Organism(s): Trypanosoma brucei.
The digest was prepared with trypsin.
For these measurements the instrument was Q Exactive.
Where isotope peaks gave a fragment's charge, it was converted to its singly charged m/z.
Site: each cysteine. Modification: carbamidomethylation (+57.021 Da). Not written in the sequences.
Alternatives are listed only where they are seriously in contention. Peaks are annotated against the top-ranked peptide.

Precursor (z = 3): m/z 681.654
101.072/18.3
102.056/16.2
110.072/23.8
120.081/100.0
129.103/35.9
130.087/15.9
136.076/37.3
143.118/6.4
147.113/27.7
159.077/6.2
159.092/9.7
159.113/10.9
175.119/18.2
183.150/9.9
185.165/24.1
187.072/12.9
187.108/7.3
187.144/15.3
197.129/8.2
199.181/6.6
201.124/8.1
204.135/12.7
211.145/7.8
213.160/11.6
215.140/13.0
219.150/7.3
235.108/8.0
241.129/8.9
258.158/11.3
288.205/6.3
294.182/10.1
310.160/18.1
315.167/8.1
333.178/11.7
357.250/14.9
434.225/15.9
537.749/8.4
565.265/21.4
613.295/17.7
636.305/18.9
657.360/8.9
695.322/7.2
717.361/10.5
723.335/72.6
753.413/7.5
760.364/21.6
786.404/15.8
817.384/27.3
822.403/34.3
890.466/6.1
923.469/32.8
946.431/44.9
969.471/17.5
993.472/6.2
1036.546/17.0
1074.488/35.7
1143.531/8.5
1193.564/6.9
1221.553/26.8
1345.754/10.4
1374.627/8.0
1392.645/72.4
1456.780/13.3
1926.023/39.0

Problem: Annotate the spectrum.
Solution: 101.072 Imm-Q, 102.056 Imm-E, 120.081 Imm-F, 129.103 y1-H2O, 130.087 y1-NH3, 147.113 y1, 159.077 internal SA, 187.072 internal GE, 187.108 y2-NH3, 204.135 y2, 241.129 b2-NH3, 258.158 b2, 315.167 y3-H2O, 333.178 y3, 434.225 y4, 537.749 b9²⁺, 565.265 y5, 613.295 b5, 636.305 y6, 695.322 b12-H2O²⁺, 723.335 y7, 760.364 b6, 817.384 b7, 822.403 y8, 946.431 b8, 969.471 y9, 1074.488 b9, 1193.564 a10, 1221.553 b10

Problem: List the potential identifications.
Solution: TRPEEFGEQFVSAMTEGK (confident, 99%)

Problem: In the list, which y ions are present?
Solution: y1, y2, y3, y4, y5, y6, y7, y8 and y9.

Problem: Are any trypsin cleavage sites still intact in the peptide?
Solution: Missed cleavages: none.

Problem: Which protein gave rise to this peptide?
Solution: Uncharacterized protein (Tb11.02.0380, Q386M5), residues 296 to 313.